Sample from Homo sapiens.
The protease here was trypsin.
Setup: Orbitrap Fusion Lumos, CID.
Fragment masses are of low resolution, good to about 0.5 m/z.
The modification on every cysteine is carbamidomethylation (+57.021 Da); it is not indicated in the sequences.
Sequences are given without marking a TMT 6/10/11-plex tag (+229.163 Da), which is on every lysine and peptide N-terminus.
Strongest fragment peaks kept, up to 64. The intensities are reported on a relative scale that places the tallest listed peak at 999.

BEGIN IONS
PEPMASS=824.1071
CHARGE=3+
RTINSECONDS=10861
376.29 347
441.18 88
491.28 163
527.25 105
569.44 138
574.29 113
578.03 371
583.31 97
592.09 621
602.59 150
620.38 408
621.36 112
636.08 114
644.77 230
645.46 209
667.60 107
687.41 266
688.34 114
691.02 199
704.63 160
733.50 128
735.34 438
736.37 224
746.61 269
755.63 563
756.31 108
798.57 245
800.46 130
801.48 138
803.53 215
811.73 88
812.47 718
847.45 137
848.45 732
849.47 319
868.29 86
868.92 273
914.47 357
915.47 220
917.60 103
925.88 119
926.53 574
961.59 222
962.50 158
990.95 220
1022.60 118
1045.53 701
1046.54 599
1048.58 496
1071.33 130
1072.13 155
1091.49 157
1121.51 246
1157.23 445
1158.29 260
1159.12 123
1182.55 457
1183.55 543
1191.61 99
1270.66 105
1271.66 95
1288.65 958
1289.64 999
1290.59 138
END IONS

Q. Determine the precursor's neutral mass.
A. Neutral mass = 3 × (m/z − 1.00728) = 2469.299 Da.

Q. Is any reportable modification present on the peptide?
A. No, none.

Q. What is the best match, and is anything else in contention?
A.
* TGWLINMHPTEILDEDK (confidence 0.99)

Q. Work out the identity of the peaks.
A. 376.29 y1, 491.28 y2, 574.29 b3, 592.09 b8^2, 620.38 y3, 621.36 y3 isotope, 644.77 y9^2, 687.41 b4, 688.34 b4 isotope, 691.02 b10^2, 735.34 y4, 736.37 y4 isotope, 755.63 b11^2, 800.46 b5, 848.45 y5, 849.47 y5 isotope, 868.92 b13^2, 914.47 b6, 915.47 b6 isotope, 925.88 b14^2, 961.59 y6, 962.50 y6 isotope, 990.95 b15^2, 1045.53 b7, 1182.55 b8, 1191.61 y8, 1270.66 y9-18, 1271.66 y9-18 isotope, 1288.65 y9

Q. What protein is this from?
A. DNA polymerase epsilon catalytic subunit A (POLE, Q07864), residues 60 to 76.

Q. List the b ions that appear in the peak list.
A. b3, b4, b5, b6, b7, b8, b10, b11, b13, b14 and b15.

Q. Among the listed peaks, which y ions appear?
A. y1, y2, y3, y4, y5, y6, y8 and y9.

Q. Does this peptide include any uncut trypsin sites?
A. No missed sites.